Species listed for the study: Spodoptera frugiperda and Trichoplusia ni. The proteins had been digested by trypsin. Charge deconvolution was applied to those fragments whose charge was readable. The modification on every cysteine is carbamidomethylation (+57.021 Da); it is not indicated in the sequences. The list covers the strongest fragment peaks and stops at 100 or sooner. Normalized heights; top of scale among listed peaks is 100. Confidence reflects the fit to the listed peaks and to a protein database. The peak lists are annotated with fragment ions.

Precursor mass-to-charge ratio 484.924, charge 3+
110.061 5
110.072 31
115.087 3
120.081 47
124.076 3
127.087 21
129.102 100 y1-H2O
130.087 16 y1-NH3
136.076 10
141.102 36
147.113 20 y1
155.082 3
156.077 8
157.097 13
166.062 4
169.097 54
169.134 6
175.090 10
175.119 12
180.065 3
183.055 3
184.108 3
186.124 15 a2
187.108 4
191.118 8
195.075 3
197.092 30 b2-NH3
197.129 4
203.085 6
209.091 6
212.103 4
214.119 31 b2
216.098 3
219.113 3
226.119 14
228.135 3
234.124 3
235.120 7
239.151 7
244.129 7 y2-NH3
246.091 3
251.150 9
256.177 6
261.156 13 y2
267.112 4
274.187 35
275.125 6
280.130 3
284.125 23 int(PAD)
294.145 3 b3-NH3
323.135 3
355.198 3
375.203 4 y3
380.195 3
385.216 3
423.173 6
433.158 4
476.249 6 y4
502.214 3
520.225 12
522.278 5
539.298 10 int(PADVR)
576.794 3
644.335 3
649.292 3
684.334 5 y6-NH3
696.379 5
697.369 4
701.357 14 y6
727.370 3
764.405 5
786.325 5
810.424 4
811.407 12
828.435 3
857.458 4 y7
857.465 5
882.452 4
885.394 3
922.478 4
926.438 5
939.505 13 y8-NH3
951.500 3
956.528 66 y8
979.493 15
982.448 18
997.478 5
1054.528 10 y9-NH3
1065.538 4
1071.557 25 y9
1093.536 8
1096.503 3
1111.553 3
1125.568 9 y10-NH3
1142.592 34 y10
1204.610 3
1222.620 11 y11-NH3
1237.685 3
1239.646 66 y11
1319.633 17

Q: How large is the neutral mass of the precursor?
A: First m/z − 1.00728, then × 3: 1451.750 Da.

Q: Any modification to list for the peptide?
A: No, none to report.

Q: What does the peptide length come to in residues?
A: Its length is 13 residues.

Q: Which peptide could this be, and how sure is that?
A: {"VNPADVRPQTNNK": "99%"}

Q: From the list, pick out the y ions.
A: y1, y2, y3, y4, y6, y7, y8, y9, y10 and y11.

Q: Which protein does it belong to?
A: Protein MON2 homolog (LOC118280684, A0A9R0DYX7, Spodoptera frugiperda), residues 193 to 205; it is shared, with other genes numbering 1.

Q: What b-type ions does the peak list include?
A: b2.